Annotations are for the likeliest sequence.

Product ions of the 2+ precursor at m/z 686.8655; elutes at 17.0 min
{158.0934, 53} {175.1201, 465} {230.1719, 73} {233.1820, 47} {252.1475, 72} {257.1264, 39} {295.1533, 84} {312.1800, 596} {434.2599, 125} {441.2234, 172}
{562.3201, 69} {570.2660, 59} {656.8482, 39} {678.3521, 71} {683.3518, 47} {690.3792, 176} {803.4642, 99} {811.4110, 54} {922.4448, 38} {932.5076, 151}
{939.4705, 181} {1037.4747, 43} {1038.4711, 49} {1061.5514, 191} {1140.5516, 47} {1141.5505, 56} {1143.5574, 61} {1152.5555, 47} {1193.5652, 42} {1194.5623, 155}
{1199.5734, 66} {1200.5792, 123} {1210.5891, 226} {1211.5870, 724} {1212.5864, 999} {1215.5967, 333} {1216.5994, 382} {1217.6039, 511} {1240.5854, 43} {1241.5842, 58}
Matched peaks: 158.0934 -> y1-NH3; 175.1201 -> y1; 295.1533 -> y2-NH3; 312.1800 -> y2; 434.2599 -> b1; 441.2234 -> y3; 562.3201 -> b2; 570.2660 -> y4; 678.3521 -> p-NH3++; 683.3518 -> y5; 690.3792 -> b3; 803.4642 -> b4; 811.4110 -> y6; 922.4448 -> y7-NH3; 932.5076 -> b5; 939.4705 -> y7; 1061.5514 -> b6
Rank 1: (+304.21)-EQQIEEHR, 0.99
Calculated monoisotopic mass: 1371.7067 Da
Explained intensity: 38%
Species: Mus musculus

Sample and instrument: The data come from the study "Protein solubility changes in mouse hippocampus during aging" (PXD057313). Species of origin: Mus musculus. Conditions of this sample: run type: fraction series; material: hippocampus; fraction: 7. Digest: trypsin. Setup: Orbitrap Exploris 480, HCD.